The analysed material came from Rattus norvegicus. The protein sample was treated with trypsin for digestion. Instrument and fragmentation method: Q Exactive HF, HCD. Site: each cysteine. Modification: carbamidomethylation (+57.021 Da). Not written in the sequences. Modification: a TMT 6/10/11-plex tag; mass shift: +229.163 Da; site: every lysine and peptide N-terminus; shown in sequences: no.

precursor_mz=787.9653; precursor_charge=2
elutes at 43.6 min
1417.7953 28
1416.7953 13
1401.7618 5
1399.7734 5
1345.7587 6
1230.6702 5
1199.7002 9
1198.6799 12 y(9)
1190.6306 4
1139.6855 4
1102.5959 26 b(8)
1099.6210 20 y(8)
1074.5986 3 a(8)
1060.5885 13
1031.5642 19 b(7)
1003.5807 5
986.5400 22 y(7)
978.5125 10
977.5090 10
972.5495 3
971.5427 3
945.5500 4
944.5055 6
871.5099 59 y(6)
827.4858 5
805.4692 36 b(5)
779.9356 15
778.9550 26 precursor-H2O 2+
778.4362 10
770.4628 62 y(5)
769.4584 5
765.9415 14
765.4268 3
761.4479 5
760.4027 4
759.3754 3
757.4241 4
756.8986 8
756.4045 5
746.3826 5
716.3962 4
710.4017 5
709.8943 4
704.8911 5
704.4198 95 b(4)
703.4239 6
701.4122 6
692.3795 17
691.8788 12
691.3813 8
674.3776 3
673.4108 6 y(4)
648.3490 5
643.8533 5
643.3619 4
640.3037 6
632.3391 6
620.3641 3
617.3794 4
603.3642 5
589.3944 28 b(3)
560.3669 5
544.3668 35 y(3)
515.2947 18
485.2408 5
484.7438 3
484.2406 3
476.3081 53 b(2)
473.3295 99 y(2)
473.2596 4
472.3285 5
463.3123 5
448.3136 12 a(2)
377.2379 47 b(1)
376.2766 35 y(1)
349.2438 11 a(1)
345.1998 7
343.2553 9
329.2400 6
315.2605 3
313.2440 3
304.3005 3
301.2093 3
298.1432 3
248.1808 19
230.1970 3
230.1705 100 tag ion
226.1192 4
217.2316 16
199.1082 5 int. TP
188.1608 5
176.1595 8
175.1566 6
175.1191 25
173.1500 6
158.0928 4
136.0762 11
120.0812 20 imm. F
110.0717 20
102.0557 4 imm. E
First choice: FVIDTPEAPK, 99%
PTMs: only the fixed ones | Formula: C68[13C]8H121N13[15N]2O20 | Precursor error: +2.5 ppm | Matched intensity: 61% | Bond coverage: 9 of 9 | Species: Rattus norvegicus | Observed mass: 1573.916 Da